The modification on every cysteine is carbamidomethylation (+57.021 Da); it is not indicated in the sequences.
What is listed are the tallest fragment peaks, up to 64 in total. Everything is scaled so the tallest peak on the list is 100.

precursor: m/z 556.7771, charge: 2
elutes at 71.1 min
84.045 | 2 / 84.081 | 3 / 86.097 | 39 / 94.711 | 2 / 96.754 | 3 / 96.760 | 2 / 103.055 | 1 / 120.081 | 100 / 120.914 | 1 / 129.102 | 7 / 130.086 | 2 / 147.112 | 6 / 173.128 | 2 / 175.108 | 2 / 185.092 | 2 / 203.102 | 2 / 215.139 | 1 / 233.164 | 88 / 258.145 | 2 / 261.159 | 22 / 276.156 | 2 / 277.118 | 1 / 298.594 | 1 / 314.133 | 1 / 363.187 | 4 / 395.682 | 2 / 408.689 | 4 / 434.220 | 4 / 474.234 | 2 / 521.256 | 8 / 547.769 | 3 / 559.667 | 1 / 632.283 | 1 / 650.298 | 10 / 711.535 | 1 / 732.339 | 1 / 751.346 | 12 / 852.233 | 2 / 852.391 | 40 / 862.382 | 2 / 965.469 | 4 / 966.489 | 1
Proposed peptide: FLTTESASEK [99%]
Modified residues: none
Theoretical neutral mass: 1111.5397 Da
Measured neutral mass: 1111.540 Da
Stretches of unproven order: none
Fragment assignments:
imm E-H2O	84.045
imm K-NH3	84.081
imm L/I	86.097
imm F	120.081
y1-H2O	129.102
y1-NH3	130.086
y1	147.112
internal TT-CO	175.108
internal TT-H2O	185.092
internal TT	203.102
internal LT	215.139
a2	233.164
y2-H2O	258.145
b2	261.159
y2	276.156
y3	363.187
y4	434.220
y9-H2O++	474.234
y5	521.256
p-H2O++	547.769
y6-H2O	632.283
y6	650.298
y7	751.346
y8	852.391
y9	965.469

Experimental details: Source organism: Trichoplax sp. H2. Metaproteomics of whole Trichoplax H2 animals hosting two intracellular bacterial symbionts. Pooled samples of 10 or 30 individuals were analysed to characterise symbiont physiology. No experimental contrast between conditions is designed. Experimental condition: material: whole animals. Digested with trypsin. Fragment spectra were generated by HCD and measured on Q Exactive.